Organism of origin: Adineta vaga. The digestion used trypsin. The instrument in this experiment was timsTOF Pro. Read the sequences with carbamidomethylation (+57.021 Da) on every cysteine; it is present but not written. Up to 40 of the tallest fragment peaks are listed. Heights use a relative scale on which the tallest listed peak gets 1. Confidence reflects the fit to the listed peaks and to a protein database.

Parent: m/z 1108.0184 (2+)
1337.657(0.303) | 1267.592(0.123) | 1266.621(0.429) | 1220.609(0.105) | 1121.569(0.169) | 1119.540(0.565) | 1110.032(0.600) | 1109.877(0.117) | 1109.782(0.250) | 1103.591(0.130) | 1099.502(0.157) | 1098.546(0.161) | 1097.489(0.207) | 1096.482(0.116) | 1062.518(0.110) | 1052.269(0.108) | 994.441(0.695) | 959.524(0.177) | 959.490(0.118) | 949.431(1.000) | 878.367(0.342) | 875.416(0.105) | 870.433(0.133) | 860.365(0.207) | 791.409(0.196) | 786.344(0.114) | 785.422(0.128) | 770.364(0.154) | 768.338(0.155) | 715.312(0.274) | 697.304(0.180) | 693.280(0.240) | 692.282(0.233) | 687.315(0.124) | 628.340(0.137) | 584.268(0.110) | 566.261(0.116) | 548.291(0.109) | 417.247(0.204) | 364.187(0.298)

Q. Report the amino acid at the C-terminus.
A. R, arginine.

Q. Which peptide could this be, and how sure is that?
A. SYLYGMYAFGLGETNMIER
Confidence: very strong
Next best: none found

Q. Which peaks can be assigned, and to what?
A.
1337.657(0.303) y12 | 1267.592(0.123) unassigned | 1266.621(0.429) y11 | 1220.609(0.105) unassigned | 1121.569(0.169) unassigned | 1119.540(0.565) y10 | 1110.032(0.600) unassigned | 1109.877(0.117) unassigned | 1109.782(0.250) unassigned | 1103.591(0.130) unassigned | 1099.502(0.157) p-NH3++ | 1098.546(0.161) unassigned | 1097.489(0.207) unassigned | 1096.482(0.116) b9 | 1062.518(0.110) y9 | 1052.269(0.108) unassigned | 994.441(0.695) unassigned | 959.524(0.177) unassigned | 959.490(0.118) unassigned | 949.431(1.000) b8 | 878.367(0.342) b7 | 875.416(0.105) unassigned | 870.433(0.133) unassigned | 860.365(0.207) b7-H2O | 791.409(0.196) unassigned | 786.344(0.114) unassigned | 785.422(0.128) unassigned | 770.364(0.154) unassigned | 768.338(0.155) unassigned | 715.312(0.274) b6 | 697.304(0.180) b6-H2O | 693.280(0.240) unassigned | 692.282(0.233) unassigned | 687.315(0.124) a6 | 628.340(0.137) unassigned | 584.268(0.110) b5 | 566.261(0.116) b5-H2O | 548.291(0.109) y4 | 417.247(0.204) y3 | 364.187(0.298) b3

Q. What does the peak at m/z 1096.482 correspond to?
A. You are looking at b9 at m/z 1096.482, which corresponds to the first 9 residues (SYLYGMYAF), charge 1+.

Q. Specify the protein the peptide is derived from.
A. Tetratricopeptide repeat protein 38 (IZO911_LOCUS41194, A0A819BZR3, Adineta steineri), residues 177 to 195; number of other genes with the same peptide: 5.

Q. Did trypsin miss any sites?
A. The peptide contains none.

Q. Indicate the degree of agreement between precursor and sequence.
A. The error is +4.4 ppm, given a calculated m/z of 1108.0136.